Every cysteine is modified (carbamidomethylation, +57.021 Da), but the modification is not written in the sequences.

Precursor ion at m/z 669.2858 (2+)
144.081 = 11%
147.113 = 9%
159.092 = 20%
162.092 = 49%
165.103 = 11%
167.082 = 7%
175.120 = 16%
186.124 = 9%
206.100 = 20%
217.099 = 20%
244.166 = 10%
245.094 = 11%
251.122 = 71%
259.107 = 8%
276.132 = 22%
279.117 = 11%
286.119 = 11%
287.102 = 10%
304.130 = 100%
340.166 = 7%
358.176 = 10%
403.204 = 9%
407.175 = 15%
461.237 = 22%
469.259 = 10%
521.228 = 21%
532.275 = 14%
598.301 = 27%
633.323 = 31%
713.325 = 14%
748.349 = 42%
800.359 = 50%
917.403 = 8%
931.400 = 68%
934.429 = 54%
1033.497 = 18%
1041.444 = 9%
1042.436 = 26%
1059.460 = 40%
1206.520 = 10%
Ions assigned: y1 = 175.120 | a2 = 251.122 | b2 = 279.117 | b3 = 407.175 | y3 = 469.259 | y8-H2O++ = 521.228 | y4 = 598.301 | y5 = 713.325 | y6 = 800.359 | y7 = 931.400 | y8-H2O = 1041.444 | y8-NH3 = 1042.436 | y8 = 1059.460 | y9 = 1206.520
Peptide call: MFQMSDEFFR (firm)
PTMs: none | Formula: C60H84N14O17S2 | Matched intensity: 42% | Bond coverage: 8 of 9 | Neutral mass: 1336.557 Da

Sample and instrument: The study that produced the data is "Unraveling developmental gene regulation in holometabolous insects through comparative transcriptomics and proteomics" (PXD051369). organism=Bombyx mori. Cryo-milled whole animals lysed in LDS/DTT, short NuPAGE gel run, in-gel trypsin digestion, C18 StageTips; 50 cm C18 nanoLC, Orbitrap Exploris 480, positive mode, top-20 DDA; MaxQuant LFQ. Recorded for this sample: material: whole animal; time: pupa, day 3 post-pupation; stage: pupa. Proteolytic enzyme: trypsin. Instrument: Orbitrap Exploris 480; fragmentation: HCD.